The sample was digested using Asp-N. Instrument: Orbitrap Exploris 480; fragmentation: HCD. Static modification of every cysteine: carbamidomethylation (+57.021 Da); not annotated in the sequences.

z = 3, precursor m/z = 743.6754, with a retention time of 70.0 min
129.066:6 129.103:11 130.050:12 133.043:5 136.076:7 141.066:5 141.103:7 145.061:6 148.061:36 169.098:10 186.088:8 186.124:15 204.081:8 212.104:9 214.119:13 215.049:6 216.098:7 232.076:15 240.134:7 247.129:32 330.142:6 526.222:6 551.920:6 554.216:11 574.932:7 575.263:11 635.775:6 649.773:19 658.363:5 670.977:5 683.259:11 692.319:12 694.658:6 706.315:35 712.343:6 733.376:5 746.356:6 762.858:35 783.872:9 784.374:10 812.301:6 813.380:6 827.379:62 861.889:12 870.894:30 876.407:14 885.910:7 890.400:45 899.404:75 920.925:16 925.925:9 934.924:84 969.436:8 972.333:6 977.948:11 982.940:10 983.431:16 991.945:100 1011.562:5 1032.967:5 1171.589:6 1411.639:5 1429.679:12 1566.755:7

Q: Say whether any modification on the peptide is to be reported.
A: No, none to report.

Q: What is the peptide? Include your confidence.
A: ACAGGHEECVRALLESGANVE
How sure: high, 99%

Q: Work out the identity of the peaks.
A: {"AG internal": 129.07, "y1-H2O+": 130.05, "imm C(cam)": 133.04, "SG internal": 145.06, "y1+": 148.06, "AN internal": 186.09, "NV-CO internal": 186.12, "a2+": 204.08, "NV internal": 214.12, "SGA internal": 216.10, "b2+": 232.08, "y2+": 247.13, "SGAN internal": 330.14, "a6+": 526.22, "b6+": 554.22, "b12++": 649.77, "b7+": 683.26, "b13++": 706.32, "b14++": 762.86, "b8+": 812.30, "b15++": 827.38, "b16-H2O++": 861.89, "b16++": 870.89, "b17-H2O++": 890.40, "b17++": 899.40, "b18-H2O++": 925.93, "b18++": 934.92, "b9+": 972.33, "b19-H2O++": 982.94, "b19-NH3++": 983.43, "b19++": 991.95, "b20-NH3++": 1032.97}

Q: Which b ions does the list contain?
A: b2, b6, b7, b8, b9, b12, b13, b14, b15, b16, b17, b18 and b19.